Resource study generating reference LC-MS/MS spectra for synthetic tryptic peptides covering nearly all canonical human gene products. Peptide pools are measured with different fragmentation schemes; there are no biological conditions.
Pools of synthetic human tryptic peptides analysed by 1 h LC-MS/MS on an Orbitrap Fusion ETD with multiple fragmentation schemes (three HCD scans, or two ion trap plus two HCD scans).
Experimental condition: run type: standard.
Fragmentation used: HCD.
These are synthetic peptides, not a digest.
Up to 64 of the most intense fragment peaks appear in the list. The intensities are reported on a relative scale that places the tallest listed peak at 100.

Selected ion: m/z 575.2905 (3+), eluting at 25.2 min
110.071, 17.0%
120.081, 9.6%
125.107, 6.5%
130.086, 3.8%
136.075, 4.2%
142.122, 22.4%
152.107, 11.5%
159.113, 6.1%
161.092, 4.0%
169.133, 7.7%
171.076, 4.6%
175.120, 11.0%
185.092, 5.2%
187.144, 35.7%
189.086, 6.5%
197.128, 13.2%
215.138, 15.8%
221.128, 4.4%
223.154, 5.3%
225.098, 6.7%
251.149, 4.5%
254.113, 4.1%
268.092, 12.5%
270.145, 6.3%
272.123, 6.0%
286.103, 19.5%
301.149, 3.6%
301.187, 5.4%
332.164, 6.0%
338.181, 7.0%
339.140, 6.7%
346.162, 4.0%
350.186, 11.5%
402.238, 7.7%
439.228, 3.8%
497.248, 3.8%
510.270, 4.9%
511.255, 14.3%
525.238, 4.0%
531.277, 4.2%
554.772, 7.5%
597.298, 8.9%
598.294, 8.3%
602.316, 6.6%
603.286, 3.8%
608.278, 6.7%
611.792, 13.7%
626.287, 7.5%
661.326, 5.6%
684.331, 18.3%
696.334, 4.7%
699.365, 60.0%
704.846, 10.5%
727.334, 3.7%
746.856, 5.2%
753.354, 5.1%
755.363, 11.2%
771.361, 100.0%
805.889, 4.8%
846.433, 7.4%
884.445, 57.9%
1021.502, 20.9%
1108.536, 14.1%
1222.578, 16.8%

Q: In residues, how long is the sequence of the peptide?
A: Residues: 16.

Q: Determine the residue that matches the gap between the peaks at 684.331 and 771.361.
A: Measured gap 87.030 versus residue mass 87.032: a match to serine (S).

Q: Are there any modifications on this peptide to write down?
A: No modification to report.

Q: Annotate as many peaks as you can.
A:
- 175.120: y1 +R
- 338.181: y2 +Y
- 439.228: y3 +T
- 510.270: y4 +A
- 597.298: y5 +S
- 684.331: y6 +S
- 771.361: y7 +S
- 884.445: y8 +I
- 1021.502: y9 +H
- 511.255: y9(2+)
- 1108.536: y10 +S
- 554.772: y10(2+)
- 1222.578: y11 +N
- 611.792: y11(2+)
- 661.326: y12(2+) +V
- 704.846: y13(2+) +S
- 755.363: y14(2+) +T
- 805.889: y15(2+) +T
- 215.138: b2 +LT
- 753.354: y7-H2O
- 696.334: y13-NH3(2+)
- 746.856: y14-NH3(2+)
- 197.128: b2-H2O
- 187.144: a2
- 161.092: TS-CO internal
- 171.076: TS-H2O internal
- 189.086: TS internal
- 223.154: HI-CO internal
- 225.098: SH internal
- 251.149: HI internal
- 301.149: SVN internal
- 339.140: NSH internal
- 110.071: immonium H
- 136.075: immonium Y

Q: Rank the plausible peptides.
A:
1. LTTSVNSHISSSATYR (firm)

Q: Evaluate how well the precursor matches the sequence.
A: Since the calculated m/z is 575.2918, the error works out to -2.3 ppm.